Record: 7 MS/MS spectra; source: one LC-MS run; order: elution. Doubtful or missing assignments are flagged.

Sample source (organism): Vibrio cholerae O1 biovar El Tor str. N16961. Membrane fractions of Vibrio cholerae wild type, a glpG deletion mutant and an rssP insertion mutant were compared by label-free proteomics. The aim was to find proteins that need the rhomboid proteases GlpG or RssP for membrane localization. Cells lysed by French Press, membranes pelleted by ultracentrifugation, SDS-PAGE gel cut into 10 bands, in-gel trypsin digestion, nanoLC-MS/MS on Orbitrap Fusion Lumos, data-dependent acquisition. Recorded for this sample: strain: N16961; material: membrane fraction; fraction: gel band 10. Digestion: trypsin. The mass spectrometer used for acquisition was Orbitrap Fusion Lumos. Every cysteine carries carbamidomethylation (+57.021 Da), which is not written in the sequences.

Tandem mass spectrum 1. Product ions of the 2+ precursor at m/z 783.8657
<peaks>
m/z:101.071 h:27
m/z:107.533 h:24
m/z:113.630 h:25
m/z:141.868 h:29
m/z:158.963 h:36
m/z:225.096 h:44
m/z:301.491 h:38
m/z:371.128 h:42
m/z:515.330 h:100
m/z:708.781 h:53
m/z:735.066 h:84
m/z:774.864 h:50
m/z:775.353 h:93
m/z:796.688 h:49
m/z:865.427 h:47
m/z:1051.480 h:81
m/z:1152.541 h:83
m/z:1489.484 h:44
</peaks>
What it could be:
#1 QNATTGETETNATTK, 0.60
Identified fragments:
a1	101.071
b2-H2O	225.096
prec-H2O++	774.864
prec-NH3++	775.353
y8	865.427
y10	1051.480
y11	1152.541

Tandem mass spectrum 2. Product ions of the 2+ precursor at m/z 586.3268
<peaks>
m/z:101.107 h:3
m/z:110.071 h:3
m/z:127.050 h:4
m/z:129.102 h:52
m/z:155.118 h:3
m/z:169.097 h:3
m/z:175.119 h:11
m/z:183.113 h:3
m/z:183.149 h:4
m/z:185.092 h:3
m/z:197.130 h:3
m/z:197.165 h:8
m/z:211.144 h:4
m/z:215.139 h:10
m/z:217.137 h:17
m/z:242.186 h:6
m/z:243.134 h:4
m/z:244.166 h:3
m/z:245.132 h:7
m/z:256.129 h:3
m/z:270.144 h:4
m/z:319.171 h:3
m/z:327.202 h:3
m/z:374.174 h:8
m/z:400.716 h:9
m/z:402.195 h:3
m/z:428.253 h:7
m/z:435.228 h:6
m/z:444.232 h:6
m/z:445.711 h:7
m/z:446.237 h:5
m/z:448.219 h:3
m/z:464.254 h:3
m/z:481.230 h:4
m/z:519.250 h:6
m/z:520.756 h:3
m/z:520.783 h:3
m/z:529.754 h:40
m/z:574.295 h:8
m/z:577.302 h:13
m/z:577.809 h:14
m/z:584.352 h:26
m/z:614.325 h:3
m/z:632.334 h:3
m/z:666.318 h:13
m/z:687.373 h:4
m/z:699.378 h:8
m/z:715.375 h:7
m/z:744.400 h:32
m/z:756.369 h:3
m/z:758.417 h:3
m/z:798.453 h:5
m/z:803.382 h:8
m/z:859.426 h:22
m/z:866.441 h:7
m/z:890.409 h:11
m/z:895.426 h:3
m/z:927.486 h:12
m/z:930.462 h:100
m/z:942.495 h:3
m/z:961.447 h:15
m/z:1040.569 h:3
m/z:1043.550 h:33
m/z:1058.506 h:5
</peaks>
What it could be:
#1 KIADGLQAAER, 0.99
Mass error: +2.9 ppm | Order not fixed by the main ion series: A8-E10
Identified fragments:
a1	101.107
y1	175.119
b2	242.186
b4	428.253
y4	446.237
y5	574.295
prec-NH3++	577.809
y6	687.373
y7	744.400
y8	859.426
y9	930.462
y10	1043.550

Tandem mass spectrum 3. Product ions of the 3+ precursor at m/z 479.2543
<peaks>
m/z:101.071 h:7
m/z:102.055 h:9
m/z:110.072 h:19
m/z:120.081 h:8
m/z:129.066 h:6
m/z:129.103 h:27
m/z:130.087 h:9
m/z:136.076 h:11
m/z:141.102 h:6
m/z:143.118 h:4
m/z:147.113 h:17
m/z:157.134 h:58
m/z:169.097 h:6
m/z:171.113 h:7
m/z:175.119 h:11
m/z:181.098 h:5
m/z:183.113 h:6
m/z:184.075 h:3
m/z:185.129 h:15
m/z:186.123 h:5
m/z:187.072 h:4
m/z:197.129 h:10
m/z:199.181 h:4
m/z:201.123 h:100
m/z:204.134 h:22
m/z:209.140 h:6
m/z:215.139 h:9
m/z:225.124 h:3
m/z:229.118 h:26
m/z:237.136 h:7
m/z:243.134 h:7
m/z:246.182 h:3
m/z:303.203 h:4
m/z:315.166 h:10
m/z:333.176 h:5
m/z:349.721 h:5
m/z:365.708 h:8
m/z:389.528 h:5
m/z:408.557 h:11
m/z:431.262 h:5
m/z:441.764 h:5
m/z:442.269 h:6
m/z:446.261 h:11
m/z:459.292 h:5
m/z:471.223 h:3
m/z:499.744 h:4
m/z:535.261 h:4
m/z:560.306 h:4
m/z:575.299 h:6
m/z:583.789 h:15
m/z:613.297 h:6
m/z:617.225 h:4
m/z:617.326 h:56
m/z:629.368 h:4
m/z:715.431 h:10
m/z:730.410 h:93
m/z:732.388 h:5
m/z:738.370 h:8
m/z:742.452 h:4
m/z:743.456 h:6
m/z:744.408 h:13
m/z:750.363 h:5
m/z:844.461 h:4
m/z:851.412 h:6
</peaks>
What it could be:
#1 LGVPAFTHSDVHR, 0.90
Mass error: +3.0 ppm | Order not fixed by the main ion series: L1-G2, H8-H12
Identified fragments:
immonium H	110.072
immonium F	120.081
a2	143.118
b2	171.113
y1	175.119
y10+++	389.528
y8++	499.744
y9++	535.261
y10++	583.789
y6	750.363
y7	851.412
Likely also present: DILGEQGVK [z=2] - y1 147.113, b2 229.118, y2 246.182, y3 303.203, y4 431.262, y5 560.306, y6 617.326, y7 730.410

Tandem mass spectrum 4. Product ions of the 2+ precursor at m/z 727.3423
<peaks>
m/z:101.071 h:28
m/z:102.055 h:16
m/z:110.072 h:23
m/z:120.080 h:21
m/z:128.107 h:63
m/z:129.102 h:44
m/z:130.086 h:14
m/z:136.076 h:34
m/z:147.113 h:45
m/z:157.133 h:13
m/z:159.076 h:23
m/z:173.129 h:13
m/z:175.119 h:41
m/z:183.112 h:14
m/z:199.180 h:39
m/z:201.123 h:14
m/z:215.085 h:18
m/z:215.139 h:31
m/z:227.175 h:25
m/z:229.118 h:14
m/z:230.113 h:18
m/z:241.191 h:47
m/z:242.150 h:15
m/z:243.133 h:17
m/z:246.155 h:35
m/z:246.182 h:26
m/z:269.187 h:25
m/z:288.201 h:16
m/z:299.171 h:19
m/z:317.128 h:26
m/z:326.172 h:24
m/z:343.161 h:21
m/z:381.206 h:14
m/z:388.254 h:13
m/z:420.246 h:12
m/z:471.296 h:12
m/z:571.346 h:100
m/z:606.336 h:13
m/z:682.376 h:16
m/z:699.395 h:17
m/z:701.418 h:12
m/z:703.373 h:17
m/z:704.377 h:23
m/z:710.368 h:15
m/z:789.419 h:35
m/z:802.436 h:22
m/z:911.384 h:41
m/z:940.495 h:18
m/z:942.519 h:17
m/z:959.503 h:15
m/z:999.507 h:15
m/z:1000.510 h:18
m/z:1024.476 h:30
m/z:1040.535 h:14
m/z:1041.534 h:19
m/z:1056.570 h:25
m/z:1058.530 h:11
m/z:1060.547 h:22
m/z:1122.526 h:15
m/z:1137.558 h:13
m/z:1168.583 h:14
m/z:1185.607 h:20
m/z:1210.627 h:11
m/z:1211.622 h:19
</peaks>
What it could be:
#1 MTVCNM[Oxidation]AIELGAK, 0.80
Identified fragments:
immonium E	102.055
y1-H2O	129.102
y1-NH3	130.086
y1	147.113
y2-NH3	201.123
b2-H2O	215.085
y4	388.254
y7	701.418
y10-CH4SO	1058.530
y10	1122.526

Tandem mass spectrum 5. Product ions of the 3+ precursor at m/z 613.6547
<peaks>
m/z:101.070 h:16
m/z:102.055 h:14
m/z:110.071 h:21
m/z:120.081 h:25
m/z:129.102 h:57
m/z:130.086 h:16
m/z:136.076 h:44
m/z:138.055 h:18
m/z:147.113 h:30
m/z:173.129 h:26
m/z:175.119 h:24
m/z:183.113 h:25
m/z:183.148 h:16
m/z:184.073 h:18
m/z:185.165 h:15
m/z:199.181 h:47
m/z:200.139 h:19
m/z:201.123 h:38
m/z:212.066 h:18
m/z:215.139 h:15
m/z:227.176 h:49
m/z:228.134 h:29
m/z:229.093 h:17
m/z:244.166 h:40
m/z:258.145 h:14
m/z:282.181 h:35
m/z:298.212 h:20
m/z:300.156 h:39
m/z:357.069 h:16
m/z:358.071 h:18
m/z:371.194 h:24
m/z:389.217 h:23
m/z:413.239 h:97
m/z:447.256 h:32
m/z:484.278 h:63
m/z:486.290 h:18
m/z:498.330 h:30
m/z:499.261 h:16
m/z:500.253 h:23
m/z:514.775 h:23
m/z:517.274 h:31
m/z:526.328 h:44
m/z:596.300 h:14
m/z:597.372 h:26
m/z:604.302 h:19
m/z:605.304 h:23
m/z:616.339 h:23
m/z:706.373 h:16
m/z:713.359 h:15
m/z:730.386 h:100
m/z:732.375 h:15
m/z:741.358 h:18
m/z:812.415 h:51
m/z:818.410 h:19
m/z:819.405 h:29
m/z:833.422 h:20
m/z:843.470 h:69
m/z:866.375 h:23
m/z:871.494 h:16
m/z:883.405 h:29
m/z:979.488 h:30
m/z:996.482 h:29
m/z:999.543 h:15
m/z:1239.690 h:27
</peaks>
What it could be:
#1 NNENKPWIINVQNQK, 0.99
Mass error: -0.7 ppm | Order not fixed by the main ion series: E3-K5, P6-W7, N13-Q14
Identified fragments:
immonium Q	101.070
immonium E	102.055
y1-H2O	129.102
y1-NH3	130.086
y1	147.113
b2-NH3	212.066
b2	229.093
y2-NH3	258.145
y3	389.217
y4-H2O	499.261
y4-NH3	500.253
y4	517.274
y5	616.339
y6-NH3	713.359
y6	730.386
y7	843.470
b7-NH3	866.375
b7	883.405
b8	996.482
y10	1239.690

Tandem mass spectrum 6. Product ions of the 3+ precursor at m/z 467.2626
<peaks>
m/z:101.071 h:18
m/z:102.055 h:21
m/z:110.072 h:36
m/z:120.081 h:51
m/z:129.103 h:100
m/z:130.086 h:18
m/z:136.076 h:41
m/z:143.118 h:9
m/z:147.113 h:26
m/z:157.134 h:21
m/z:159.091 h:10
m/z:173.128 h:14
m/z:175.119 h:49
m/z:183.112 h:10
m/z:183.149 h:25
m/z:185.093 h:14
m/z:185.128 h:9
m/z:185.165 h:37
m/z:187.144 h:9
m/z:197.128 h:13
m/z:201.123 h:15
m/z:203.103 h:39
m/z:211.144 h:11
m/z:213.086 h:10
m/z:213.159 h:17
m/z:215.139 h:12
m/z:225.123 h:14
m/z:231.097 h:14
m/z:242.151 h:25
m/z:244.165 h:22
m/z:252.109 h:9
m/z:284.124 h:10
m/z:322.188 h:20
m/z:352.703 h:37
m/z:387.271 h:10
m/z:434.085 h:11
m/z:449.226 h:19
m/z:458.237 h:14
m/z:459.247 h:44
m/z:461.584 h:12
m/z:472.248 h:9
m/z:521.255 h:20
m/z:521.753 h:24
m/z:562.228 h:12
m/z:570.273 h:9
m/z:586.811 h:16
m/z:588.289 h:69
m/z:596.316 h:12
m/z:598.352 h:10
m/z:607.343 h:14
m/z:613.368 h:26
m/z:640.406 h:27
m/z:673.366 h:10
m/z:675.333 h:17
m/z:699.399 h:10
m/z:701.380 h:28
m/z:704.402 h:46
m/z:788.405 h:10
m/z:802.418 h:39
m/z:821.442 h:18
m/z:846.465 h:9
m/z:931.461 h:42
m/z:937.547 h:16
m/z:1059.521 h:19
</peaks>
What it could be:
#1 KVLQETIEHFR, 0.99
Mass error: +2.9 ppm | Order not fixed by the main ion series: K1-V2
Identified fragments:
immonium Q	101.071
immonium E	102.055
immonium H	110.072
immonium F	120.081
y1	175.119
b2-NH3	211.144
y2	322.188
y3	459.247
prec-NH3+++	461.584
y8-H2O++	521.255
y8-NH3++	521.753
y4-H2O	570.273
y9++	586.811
y4	588.289
b5	598.352
b6	699.399
y5	701.380
y6	802.418
y7	931.461
y8	1059.521

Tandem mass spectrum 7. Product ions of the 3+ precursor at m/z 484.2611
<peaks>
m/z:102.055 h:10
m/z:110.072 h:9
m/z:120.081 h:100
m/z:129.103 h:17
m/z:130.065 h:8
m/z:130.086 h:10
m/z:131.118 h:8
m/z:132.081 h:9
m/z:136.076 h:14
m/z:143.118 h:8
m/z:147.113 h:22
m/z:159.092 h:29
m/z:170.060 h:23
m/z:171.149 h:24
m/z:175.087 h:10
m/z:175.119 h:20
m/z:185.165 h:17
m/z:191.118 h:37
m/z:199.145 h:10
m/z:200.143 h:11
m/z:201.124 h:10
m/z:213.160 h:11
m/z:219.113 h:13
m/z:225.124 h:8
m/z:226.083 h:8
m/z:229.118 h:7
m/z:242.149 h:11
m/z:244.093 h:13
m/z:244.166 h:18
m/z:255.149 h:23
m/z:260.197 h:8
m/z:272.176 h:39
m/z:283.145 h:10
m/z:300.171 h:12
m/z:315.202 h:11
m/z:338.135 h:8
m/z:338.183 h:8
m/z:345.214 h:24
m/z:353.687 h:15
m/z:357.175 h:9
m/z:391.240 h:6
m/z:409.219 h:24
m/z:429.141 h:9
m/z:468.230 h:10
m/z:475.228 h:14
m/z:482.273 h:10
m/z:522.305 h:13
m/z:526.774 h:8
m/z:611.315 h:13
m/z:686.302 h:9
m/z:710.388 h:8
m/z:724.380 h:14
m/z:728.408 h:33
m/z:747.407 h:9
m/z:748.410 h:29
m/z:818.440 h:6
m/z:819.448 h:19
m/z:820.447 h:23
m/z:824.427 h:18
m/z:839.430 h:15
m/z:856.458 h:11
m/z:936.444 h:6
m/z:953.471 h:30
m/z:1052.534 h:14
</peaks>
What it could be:
#1 WLVVENVEHPTK, 0.99
Mass error: -0.1 ppm | Order not fixed by the main ion series: W1-L2, P10-T11
Identified fragments:
immonium E	102.055
immonium H	110.072
y1-H2O	129.103
y1-NH3	130.086
y1	147.113
immonium W	159.092
a2	272.176
b2	300.171
y3	345.214
y8-H2O++	468.230
y4	482.273
y9++	526.774
y5	611.315
y6	710.388
y7	824.427
y8-NH3	936.444
y8	953.471
y9	1052.534